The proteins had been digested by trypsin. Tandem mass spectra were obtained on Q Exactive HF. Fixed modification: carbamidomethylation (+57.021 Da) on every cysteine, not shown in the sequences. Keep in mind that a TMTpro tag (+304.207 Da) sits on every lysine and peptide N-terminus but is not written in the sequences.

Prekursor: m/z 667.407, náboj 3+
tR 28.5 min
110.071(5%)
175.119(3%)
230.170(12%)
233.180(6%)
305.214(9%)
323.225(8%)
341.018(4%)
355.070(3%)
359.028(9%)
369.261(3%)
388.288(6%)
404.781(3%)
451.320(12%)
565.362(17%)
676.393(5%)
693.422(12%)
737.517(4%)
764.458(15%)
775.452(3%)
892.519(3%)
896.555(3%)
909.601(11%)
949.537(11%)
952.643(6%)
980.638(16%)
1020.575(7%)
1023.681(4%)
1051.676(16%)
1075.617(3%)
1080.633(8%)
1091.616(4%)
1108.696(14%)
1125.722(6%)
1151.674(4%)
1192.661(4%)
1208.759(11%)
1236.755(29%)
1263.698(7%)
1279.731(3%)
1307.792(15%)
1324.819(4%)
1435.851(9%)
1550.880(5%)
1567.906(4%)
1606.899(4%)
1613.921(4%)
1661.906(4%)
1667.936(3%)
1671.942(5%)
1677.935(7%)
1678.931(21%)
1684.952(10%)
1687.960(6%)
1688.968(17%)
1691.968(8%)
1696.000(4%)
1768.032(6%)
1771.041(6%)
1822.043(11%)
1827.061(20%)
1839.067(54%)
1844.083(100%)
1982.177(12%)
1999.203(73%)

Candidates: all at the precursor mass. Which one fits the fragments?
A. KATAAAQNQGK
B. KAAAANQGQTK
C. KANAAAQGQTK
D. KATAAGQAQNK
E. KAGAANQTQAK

Option: D; peptide: KATAAGQAQNK.

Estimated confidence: confident
Peaks accounted for:
305.21	tag ion
369.26	b1^2
404.78	b2^2
451.32	y1
565.36	y2
676.39	y3-NH3
693.42	y3
737.52	b1
764.46	y4
775.45	b10^2
892.52	y5
909.60	b3
949.54	y6
952.64	a4
980.64	b4
1020.58	y7
1023.68	a5
1051.68	b5
1091.62	y8
1108.70	b6
1192.66	y9
1208.76	a7
1236.76	b7
1263.70	y10
1307.79	b8
1435.85	b9